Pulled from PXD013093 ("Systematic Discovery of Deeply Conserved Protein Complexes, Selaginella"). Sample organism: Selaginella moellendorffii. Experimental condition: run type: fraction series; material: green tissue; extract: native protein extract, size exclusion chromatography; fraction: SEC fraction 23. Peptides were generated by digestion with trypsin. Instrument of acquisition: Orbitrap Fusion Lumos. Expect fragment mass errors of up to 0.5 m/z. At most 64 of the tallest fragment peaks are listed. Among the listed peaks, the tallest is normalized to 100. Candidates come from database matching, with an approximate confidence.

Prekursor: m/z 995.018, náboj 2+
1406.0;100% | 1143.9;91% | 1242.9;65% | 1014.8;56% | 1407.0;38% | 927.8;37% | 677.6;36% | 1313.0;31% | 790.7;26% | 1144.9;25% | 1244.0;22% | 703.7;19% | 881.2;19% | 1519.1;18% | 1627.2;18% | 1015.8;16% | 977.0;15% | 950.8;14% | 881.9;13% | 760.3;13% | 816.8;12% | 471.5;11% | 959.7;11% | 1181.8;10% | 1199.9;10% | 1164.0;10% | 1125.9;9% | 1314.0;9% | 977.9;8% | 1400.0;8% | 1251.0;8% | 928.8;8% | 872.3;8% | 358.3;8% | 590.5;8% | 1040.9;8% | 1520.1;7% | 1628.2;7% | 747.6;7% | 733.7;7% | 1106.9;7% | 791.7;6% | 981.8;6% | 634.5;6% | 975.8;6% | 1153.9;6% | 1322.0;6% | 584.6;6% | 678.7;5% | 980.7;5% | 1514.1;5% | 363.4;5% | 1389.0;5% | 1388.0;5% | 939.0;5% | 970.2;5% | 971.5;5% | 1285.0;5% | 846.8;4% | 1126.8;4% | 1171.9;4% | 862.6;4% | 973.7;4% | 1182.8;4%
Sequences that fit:
1) LDELIYVESHLSNISTR: 99%
Mods: none
Theoretical neutral mass: 1988.0215 Da
Backbone bonds with an ion: 14 of 16
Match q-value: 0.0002
Measured neutral mass: 1988.021 Da
Residues the ladder does not order: S15-R17
Peak identities:
363.4: y3+
471.5: b4+
584.6: b5+
590.5: y5+
677.6: y6+
678.7: y6+ M+1
703.7: y12++
747.6: b6+
760.3: y13++
790.7: y7+
791.7: y7+ M+1
816.8: y14++
846.8: b7+
872.3: y15-H2O++
881.2: y15++
927.8: y8+
928.8: y8+ M+1
939.0: y16++
975.8: b8+
1014.8: y9+
1015.8: y9+ M+1
1125.9: y10-H2O+
1143.9: y10+
1144.9: y10+ M+1
1171.9: a10+
1181.8: b10-H2O+
1182.8: b10-H2O+ M+1
1199.9: b10+
1242.9: y11+
1244.0: y11+ M+1
1285.0: a11+
1313.0: b11+
1314.0: b11+ M+1
1388.0: y12-H2O+
1389.0: y12-NH3+
1400.0: b12+
1406.0: y12+
1407.0: y12+ M+1
1514.1: b13+
1519.1: y13+
1520.1: y13+ M+1
1627.2: b14+
1628.2: b14+ M+1